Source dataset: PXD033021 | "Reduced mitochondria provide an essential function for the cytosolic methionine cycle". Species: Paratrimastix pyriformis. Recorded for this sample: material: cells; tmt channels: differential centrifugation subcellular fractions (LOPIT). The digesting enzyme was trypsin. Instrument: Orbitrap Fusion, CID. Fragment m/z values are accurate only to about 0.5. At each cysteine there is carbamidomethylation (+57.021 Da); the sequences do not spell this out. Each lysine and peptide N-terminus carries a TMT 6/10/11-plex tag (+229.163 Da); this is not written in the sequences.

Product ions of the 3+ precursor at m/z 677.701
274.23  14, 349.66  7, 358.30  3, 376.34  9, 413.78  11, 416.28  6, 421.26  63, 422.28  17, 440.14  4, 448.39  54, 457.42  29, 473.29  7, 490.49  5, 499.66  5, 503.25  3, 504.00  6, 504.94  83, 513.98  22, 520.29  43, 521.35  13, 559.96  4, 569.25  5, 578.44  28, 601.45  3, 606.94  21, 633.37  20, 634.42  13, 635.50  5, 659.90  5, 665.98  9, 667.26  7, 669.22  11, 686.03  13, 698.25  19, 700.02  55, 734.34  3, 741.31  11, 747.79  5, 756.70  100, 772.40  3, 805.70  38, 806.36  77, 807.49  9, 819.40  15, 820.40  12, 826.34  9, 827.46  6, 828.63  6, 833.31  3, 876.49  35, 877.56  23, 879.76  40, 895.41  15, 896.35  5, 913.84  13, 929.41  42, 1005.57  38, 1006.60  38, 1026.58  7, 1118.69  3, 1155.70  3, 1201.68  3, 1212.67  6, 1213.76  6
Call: GEGPQQSIEGWIVFVR (secure, 99%)
Calculated mass: 2030.0788 Da | Matched intensity: 74% | Cleavages seen: 13 of 15 | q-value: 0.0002 | Source protein: RNA-binding protein Y14 (PAPYR_4003, A0ABQ8UN98) | Location: 41-56 | Order not shown by the fragments: G1-E2, P4-Q5
Ions assigned:
274.23  14 <y2>, 349.66  7 <n/a>, 358.30  3 <n/a>, 376.34  9 <n/a>, 413.78  11 <b6++>, 416.28  6 <b2>, 421.26  63 <y3>, 422.28  17 <y3 iso1>, 440.14  4 <n/a>, 448.39  54 <n/a>, 457.42  29 <b7++>, 473.29  7 <b3>, 490.49  5 <n/a>, 499.66  5 <n/a>, 503.25  3 <n/a>, 504.00  6 <n/a>, 504.94  83 <b8-H2O++>, 513.98  22 <b8++>, 520.29  43 <y4>, 521.35  13 <y4 iso1>, 559.96  4 <y9++>, 569.25  5 <b9-H2O++>, 578.44  28 <b9++>, 601.45  3 <n/a>, 606.94  21 <b10++>, 633.37  20 <y5>, 634.42  13 <n/a>, 635.50  5 <n/a>, 659.90  5 <n/a>, 665.98  9 <n/a>, 667.26  7 <y11++>, 669.22  11 <n/a>, 686.03  13 <n/a>, 698.25  19 <b5>, 700.02  55 <b11++>, 734.34  3 <n/a>, 741.31  11 <n/a>, 747.79  5 <n/a>, 756.70  100 <b12++>, 772.40  3 <n/a>, 805.70  38 <n/a>, 806.36  77 <b13++>, 807.49  9 <n/a>, 819.40  15 <y6>, 820.40  12 <n/a>, 826.34  9 <b6>, 827.46  6 <b6 iso1>, 828.63  6 <n/a>, 833.31  3 <n/a>, 876.49  35 <y7>, 877.56  23 <y7 iso1>, 879.76  40 <b14++>, 895.41  15 <b7-H2O>, 896.35  5 <n/a>, 913.84  13 <n/a>, 929.41  42 <b15++>, 1005.57  38 <y8>, 1006.60  38 <n/a>, 1026.58  7 <b8>, 1118.69  3 <y9>, 1155.70  3 <b9>, 1201.68  3 <n/a>, 1212.67  6 <b10>, 1213.76  6 <n/a>